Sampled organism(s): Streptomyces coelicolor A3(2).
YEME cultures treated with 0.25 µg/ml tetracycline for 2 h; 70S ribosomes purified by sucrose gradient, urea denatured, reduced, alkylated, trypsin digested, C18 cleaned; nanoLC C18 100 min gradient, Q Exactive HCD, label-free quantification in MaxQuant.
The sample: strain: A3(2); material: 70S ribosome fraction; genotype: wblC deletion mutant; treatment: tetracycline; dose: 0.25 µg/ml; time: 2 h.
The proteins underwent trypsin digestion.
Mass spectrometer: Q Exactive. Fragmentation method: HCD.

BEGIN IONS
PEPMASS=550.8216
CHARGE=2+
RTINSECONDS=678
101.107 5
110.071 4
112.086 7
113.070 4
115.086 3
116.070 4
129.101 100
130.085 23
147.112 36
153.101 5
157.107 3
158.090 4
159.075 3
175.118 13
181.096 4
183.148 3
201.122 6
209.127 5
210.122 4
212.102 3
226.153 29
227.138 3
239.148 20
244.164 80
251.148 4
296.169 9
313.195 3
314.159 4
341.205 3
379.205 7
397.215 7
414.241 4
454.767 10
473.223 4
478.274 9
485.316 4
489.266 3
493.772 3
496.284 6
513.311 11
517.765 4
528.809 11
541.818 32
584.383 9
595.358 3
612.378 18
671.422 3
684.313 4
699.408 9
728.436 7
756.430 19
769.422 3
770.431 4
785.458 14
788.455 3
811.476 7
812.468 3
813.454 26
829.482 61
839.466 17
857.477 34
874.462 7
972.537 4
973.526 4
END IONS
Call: [Carbamidomethyl]-VRTVVSGTPK
Assignment confidence: 75%
Runners-up: none in contention
Fragment assignments: 147.11 -> y1 | 244.16 -> y2 | 489.27 -> y5 | 788.46 -> y8 | 313.20 -> b2 | 414.24 -> b3 | 513.31 -> b4 | 612.38 -> b5 | 699.41 -> b6 | 756.43 -> b7 | 857.48 -> b8 | 130.09 -> y1-NH3 | 226.15 -> y2-H2O | 227.14 -> y2-NH3 | 770.43 -> y8-H2O | 296.17 -> b2-NH3 | 397.22 -> b3-NH3 | 496.28 -> b4-NH3 | 595.36 -> b5-NH3 | 341.21 -> b6-H2O^2 | 839.47 -> b8-H2O | 129.10 -> a1 | 485.32 -> a4 | 584.38 -> a5 | 728.44 -> a7 | 829.48 -> a8 | 541.82 -> precursor-H2O^2 | 159.08 -> int GT | 201.12 -> int TV | 101.11 -> imm(K) | 112.09 -> imm(R-NH3)